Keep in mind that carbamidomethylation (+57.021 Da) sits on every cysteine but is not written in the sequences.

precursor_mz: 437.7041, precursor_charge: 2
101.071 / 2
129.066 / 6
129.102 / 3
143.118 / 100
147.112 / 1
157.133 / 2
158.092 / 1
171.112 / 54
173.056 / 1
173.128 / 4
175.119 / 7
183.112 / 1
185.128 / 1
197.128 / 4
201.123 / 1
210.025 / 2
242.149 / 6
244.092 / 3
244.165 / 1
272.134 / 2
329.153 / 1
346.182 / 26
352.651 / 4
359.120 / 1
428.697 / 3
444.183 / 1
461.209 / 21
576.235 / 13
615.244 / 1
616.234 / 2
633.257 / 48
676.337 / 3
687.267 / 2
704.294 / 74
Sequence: GLAGDDGNR
ID confidence: firm, 99%
Formula: C33H55N13O15
Matched intensity: 95%
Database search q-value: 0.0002
Measured neutral mass: 873.394 Da
Residues whose order the peaks leave open: G1-L2, G7-N8
Assigned peaks:
ion	m/z
y1 +R	175.119
y3 +GN	346.182
y4 +D	461.209
y5 +D	576.235
y6 +G	633.257
y7 +A	704.294
y7^2	352.651
b2 +GL	171.112
b3 +A	242.149
y1-17	158.092
y2-17	272.134
y3-17	329.153
y4-17	444.183
y6-18	615.244
y6-17	616.234
y7-17	687.267
a2	143.118
parent-18^2	428.697
internal-AG-28	101.071
internal-AG	129.066
internal-LA-28	157.133
internal-GD	173.056
internal-LA	185.128
internal-AGD	244.092
internal-AGDD	359.120

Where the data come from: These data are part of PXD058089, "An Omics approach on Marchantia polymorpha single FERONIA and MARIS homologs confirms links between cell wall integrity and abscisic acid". Source organism: Marchantia polymorpha. Experimental condition: run type: fraction series; material: thallus with rhizoids; pooled conditions: Tak-1, Tak-2, Mpfer-1, Mpmri-1; extract: strong cation exchange fractionation; fraction: SCX fraction 5. Digestion enzyme: trypsin. Note that the data were acquired on Q Exactive Plus with HCD fragmentation.